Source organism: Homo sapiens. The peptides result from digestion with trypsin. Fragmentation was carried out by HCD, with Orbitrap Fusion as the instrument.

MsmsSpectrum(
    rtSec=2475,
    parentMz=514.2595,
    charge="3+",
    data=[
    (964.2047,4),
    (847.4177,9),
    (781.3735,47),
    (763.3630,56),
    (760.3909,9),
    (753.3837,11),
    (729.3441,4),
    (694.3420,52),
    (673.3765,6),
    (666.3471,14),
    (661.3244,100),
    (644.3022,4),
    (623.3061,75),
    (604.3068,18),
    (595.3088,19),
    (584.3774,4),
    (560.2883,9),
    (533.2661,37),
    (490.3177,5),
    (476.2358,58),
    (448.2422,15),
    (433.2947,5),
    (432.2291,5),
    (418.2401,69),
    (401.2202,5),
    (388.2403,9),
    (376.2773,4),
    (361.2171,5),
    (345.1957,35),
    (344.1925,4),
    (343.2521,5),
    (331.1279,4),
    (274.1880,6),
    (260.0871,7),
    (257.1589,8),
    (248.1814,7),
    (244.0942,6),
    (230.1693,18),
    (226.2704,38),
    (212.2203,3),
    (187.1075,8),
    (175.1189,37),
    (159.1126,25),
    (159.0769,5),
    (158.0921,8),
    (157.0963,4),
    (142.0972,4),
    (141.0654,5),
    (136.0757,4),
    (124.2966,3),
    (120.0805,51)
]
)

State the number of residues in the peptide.
Residue count: 13.

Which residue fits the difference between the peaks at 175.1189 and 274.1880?
It works out to 99.0691, which fits valine (V) (residue mass 99.0684).

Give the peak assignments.
175.1189 = y1 | 274.1880 = y2 | 361.2171 = y3 | 418.2401 = y4 | 533.2661 = y5 | 604.3068 = y6 | 661.3244 = y7 | 760.3909 = y8 | 847.4177 = y9 | 345.1957 = b1 | 476.2358 = b2 | 623.3061 = b3 | 694.3420 = b4 | 781.3735 = b5 | 158.0921 = y1-NH3 | 257.1589 = y2-NH3 | 344.1925 = y3-NH3 | 644.3022 = y7-NH3 | 763.3630 = b5-H2O | 448.2422 = a2 | 595.3088 = a3 | 666.3471 = a4 | 753.3837 = a5 | 141.0654 = int(AS-H2O) | 157.0963 = int(VG) | 159.0769 = int(AS) | 159.1126 = int(SV-CO) | 187.1075 = int(SV) | 244.0942 = int(GAD) | 260.0871 = int(DGS) | 120.0805 = imm. F | 230.1693 = tag ion

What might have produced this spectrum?
[TMT6plex]-DMFASVGADGSVR (near certain)

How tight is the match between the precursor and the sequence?
The calculated m/z comes out at 514.2591, for an error of +0.8 ppm.

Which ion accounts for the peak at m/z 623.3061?
The peak at m/z 623.3061 is assigned to b3, which represents the first 3 residues (DMF), charge 1+.

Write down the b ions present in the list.
b1, b2, b3, b4 and b5.